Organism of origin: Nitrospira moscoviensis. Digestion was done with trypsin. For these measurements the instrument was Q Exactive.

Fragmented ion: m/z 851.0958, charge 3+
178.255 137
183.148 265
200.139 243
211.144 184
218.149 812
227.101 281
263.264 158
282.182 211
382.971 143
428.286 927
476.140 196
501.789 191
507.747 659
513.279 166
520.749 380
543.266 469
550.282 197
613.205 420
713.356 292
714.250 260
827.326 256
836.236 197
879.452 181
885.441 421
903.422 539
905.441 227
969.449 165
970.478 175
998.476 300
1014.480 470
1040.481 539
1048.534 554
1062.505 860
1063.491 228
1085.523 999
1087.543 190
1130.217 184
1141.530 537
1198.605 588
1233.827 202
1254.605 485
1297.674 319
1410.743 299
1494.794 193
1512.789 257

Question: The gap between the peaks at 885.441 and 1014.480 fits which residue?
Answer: Observed 129.039, residue mass 129.043, matched to glutamate (E).

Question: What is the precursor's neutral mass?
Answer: Multiplying (m/z − 1.00728) by 3 gives a neutral mass of 2550.266 Da.

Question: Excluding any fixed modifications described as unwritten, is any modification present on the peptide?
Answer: Modified: yes (carbamidomethylation on C17).

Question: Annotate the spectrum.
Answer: y_2 at 218.15 | y_4 at 428.29 | y_8 at 903.42 | y_9 at 1040.48 | y_9 2+ at 520.75 | y_10 at 1141.53 | y_11 at 1254.61 | b_5 at 513.28 | b_7 at 713.36 | b_9 at 885.44 | b_10 at 1014.48 | b_10 2+ at 507.75 | b_11 at 1085.52 | b_11 2+ at 543.27 | b_12 at 1198.61 | b_13 at 1297.67 | b_14 at 1410.74 | b_20 2+ at 1062.51 | y_2-H2O at 200.14 | b_15-NH3 at 1494.79 | PL-CO internal at 183.15 | PL internal at 211.14 | EP internal at 227.10 | PLA internal at 282.18 | C[+57.0215]EGE internal at 476.14

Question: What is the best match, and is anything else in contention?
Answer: AGRVEAETAEALVLTHC[+57.0215]EGEPLAK
Assignment confidence: 99%

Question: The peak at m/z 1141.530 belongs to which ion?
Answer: At m/z 1141.530 the ion is y_10, which denotes the last 10 residues (THCEGEPLAK), charge 1+.

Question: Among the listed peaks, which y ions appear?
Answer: y2, y4, y8, y9, y10 and y11.

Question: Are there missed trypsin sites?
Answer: Total missed: 1 (after R3).

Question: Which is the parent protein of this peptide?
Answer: Probable cytosol aminopeptidase (pepA, A0A0K2G6Y2), residues 10 to 33.